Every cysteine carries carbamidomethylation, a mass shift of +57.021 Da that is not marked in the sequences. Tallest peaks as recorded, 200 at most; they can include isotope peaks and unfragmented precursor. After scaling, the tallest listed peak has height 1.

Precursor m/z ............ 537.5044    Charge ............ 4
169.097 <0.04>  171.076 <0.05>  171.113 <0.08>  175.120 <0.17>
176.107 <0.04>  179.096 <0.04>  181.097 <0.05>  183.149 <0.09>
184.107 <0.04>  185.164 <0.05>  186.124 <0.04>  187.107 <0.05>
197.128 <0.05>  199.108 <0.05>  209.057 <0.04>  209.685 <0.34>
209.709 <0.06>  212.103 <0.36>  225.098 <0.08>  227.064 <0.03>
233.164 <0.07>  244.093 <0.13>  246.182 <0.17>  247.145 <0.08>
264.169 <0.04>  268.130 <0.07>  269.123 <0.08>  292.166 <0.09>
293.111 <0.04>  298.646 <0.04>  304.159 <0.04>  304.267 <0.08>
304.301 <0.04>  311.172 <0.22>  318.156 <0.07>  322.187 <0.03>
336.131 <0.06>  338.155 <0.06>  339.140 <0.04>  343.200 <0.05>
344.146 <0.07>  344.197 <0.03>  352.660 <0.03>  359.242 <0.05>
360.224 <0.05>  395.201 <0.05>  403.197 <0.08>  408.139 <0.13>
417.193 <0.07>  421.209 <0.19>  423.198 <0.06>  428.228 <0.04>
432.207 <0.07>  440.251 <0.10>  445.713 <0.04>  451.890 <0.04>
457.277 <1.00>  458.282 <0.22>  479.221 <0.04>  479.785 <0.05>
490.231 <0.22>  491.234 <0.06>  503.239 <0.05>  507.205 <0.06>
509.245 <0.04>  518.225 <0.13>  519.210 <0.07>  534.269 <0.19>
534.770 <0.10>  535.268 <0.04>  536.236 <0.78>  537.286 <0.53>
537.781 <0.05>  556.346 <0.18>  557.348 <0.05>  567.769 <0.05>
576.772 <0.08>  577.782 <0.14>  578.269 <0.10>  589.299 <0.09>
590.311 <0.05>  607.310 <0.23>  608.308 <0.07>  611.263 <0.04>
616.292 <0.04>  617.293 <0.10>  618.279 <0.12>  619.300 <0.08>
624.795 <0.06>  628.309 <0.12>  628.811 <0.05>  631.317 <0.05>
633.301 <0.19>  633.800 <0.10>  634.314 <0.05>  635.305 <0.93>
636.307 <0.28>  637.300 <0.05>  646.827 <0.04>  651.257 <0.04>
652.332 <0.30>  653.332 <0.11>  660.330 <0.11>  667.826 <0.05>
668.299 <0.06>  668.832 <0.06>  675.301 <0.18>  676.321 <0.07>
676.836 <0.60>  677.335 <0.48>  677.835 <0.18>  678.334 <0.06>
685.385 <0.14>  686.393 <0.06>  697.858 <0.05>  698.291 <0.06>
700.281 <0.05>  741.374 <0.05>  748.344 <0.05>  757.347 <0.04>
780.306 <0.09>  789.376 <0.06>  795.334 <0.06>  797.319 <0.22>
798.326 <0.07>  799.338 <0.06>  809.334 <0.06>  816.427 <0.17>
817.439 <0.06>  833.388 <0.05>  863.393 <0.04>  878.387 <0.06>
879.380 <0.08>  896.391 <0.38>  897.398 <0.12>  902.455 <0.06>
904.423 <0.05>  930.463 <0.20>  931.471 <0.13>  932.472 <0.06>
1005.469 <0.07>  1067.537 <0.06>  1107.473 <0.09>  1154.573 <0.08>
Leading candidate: KYEDVCPTSHNMEVPNVK
How sure: firm
Alternative assignments: none found
Elemental formula: C91H143N25O31S2
Explained intensity: 52%
Backbone bonds with an ion: 14 of 17
Taxon: Toxoplasma gondii
Fragment annotation: internal PT-28 (171.113); internal PT-18 (181.097); internal PN-28 (184.107); internal VP (197.128); internal PT (199.108); internal PN (212.103); internal SH (225.098); y(2) (246.182); a(2) (264.169); b(2) (292.166); internal YE (293.111); internal VPN (311.172); b(5)^2+ (318.156); internal SHN (339.140); y(6)^2+ (343.200); internal EDV (344.146); y(3) (360.224); b(3)-18 (403.197); internal YED (408.139); b(3) (421.209); internal PTSH (423.198); y(4)-17 (440.251); y(4) (457.277); y(4) M+1 (458.282); internal YEDV (507.205); b(4)-18 (518.225); b(4)-17 (519.210); y(9)^2+ (534.269); y(9)^2+ M+1 (534.770); y(9)^2+ M+2 (535.268); y(5) (556.346); y(5) M+1 (557.348); y(10)^2+ (577.782); a(5) (607.310); a(5) M+1 (608.308); b(5)-18 (617.293); b(5)-17 (618.279); y(11)-18^2+ (619.300); y(11)^2+ (628.309); y(11)^2+ M+1 (628.811); b(5) (635.305); b(5) M+1 (636.307); y(12)-18^2+ (667.826); y(12)^2+ (676.836); y(12)^2+ M+1 (677.335); y(12)^2+ M+2 (677.835); y(12)^2+ M+3 (678.334); y(6) (685.385); y(6) M+1 (686.393); y(13)-17^2+ (748.344); b(6) (795.334); y(7) (816.427); y(8) (930.463); y(8) M+1 (931.471); y(8) M+2 (932.472); y(9) (1067.537); y(10) (1154.573)

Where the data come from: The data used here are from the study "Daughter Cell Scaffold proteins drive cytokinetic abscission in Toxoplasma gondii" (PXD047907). The biological source of the sample is Toxoplasma gondii GT1. Experimental condition: material: tachyzoites. The proteins had been digested by trypsin. Note that the instrument was Q Exactive.